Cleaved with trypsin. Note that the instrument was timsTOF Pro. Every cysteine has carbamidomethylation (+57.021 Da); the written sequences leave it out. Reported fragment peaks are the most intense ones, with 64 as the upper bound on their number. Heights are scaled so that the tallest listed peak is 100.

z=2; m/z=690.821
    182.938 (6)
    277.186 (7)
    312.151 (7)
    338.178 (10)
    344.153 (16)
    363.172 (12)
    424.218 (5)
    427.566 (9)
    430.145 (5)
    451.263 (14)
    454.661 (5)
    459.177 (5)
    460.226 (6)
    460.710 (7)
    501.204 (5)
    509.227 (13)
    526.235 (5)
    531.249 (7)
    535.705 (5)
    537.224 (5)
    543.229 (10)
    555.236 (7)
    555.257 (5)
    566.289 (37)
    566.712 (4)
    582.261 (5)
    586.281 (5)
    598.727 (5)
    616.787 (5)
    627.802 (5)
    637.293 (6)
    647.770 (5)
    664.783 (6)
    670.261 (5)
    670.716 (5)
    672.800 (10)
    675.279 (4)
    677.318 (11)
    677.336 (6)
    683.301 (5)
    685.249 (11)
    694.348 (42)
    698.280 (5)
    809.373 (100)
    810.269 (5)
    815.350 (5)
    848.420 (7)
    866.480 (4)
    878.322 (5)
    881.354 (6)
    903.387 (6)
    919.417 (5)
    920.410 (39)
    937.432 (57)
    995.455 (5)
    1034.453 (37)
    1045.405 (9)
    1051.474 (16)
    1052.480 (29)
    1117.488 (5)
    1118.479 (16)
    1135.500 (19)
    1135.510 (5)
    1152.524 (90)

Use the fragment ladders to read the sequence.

The precursor's neutral mass is 1379.627 Da, given m/z 690.821 and charge 2+.

y ions in order from the C-terminus, measured from water plus a proton (19.018):
y2 338.178: +319.160 = a mass that would fit R + Y
y3 451.263: +113.085 = L/I
y4 566.289: +115.026 = D
y5 694.348: +128.059 = Q
y6 809.373: +115.025 = D
y7 937.432: +128.059 = Q
y8 1051.474: +114.042 = N
y9 1152.524: +101.050 = T
From: last y ion; to: whole peptide (MH+); difference: 228.11 = a mass that would fit D + L/I, or E + V, or M + P

Sequence with mass gaps: [228.11]TNQDQDL[319.160]. Each L may be isoleucine.

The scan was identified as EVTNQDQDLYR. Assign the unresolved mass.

EV accounts for the 228.11 gap (calc. 228.111).
YR accounts for the 319.160 gap (calc. 319.164).
Whole peptide: calculated 1379.632 Da, measured 1379.627.

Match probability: 0.99
Labelled peaks: y2 at 338.178 | y3 at 451.263 | y4 at 566.289 | y5 at 694.348 | y6 at 809.373 | y7 at 937.432 | y8 at 1051.474 | y8++ at 526.235 | y9 at 1152.524 | b7 at 815.350 | y5-NH3 at 677.318 | y7-H2O at 919.417 | y7-NH3 at 920.410 | y7-NH3++ at 460.710 | y8-NH3 at 1034.453 | y9-NH3 at 1135.500 | b3-H2O at 312.151 | b5-NH3 at 555.236 | b6-NH3 at 670.261 | internal TNQ at 344.153